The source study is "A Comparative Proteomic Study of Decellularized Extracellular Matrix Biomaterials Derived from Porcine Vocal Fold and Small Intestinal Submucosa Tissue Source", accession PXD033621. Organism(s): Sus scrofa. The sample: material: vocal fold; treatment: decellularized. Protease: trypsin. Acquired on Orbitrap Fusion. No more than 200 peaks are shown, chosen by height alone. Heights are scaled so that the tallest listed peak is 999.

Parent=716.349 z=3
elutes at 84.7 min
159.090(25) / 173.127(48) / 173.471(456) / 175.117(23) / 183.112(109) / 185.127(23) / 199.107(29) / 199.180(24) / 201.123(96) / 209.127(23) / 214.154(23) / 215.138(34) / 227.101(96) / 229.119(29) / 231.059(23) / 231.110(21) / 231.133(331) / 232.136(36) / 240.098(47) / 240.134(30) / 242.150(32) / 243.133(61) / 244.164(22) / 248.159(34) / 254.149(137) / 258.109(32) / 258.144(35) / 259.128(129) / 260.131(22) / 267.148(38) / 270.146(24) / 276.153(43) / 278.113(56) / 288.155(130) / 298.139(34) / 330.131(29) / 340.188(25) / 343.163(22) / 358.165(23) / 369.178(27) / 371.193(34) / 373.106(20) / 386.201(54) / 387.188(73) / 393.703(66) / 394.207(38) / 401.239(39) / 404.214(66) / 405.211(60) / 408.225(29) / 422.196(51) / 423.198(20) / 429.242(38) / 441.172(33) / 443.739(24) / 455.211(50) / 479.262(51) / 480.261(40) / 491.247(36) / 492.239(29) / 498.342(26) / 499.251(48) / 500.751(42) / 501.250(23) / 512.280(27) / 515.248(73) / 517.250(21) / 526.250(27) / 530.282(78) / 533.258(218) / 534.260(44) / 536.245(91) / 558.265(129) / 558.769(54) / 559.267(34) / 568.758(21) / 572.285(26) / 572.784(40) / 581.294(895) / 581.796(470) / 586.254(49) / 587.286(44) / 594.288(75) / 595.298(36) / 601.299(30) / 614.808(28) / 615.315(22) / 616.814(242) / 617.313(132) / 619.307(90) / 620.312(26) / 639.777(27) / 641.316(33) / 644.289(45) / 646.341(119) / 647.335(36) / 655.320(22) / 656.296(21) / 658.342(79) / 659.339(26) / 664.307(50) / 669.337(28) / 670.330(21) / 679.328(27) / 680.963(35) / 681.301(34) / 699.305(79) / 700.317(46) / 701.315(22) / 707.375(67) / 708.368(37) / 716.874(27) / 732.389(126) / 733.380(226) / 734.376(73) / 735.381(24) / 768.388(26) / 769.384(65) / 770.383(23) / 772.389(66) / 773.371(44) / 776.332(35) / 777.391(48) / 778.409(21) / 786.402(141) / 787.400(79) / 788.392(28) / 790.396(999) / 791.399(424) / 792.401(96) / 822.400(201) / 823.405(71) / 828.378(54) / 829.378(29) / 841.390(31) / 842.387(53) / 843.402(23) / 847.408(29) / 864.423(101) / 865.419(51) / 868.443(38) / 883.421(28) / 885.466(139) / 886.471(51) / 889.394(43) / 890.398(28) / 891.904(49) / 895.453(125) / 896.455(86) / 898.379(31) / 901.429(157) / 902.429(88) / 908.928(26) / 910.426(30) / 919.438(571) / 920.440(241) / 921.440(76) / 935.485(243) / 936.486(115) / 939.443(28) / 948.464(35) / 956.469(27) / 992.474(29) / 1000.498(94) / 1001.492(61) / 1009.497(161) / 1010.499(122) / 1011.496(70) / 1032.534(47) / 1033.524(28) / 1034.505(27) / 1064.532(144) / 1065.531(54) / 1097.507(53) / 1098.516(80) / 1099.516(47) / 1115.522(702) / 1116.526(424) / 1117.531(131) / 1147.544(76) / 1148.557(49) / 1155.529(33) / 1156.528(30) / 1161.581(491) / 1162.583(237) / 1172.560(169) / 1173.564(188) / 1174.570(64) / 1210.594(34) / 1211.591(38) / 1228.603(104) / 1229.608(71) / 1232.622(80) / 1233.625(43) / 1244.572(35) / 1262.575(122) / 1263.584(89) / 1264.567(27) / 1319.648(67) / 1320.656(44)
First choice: TK(+58.01)LEQQVDDLEGSLEQEK
Probability: 0.75
Lower-ranked matches: nothing close
Matched peaks:
790.396	y7
1115.522	b9
919.438	y8
791.399	y7 iso1
1116.526	b9 iso1
920.440	y8 iso1
733.380	y6
533.258	y4
901.429	y8-H2O
786.402	b6
885.466	b7
1117.531	b9 iso2
288.155	b2
259.128	y2-NH3
558.265	b9^2
1262.575	y11
646.341	y5
1228.603	b10
201.123	b3^2
792.401	y7 iso2
1000.498	b8
1263.584	y11 iso1
902.429	y8-H2O iso1
658.342	b5
787.400	b6 iso1
530.282	b4
921.440	y8 iso2
1147.544	y10
515.248	y4-H2O
387.188	y3-NH3
1229.608	b10 iso1
393.703	b6^2
772.389	y7-H2O
404.214	y3
769.384	b6-NH3
1001.492	b8 iso1
243.133	internal LE
386.201	y3-H2O
558.769	b9^2 iso1
1097.507	b9-H2O
886.471	b7 iso1
1148.557	y10 iso1
499.251	internal LEQQ
1032.534	y9
240.098	internal EQ-H2O
534.260	y4 iso1
773.371	y7-NH3
276.153	y2
500.751	b8^2
401.239	b3
868.443	b7-NH3
394.207	b6^2 iso1
1211.591	b10-NH3
258.144	y2-H2O
1244.572	y11-H2O
1210.594	b10-H2O
371.193	internal LEQ
215.138	internal LE-CO
559.267	b9^2 iso2
641.316	b5-NH3
258.109	internal EQ
492.239	b8-NH3^2
229.119	internal DL
330.131	internal VDD
614.808	b10^2
679.328	b11^2
768.388	b6-H2O
270.146	b2-H2O
231.059	internal DD
501.250	b8^2 iso1
770.383	b6-NH3 iso1
615.315	b10^2 iso1
343.163	internal QVD
260.131	y2-NH3 iso1
670.330	b11-H2O^2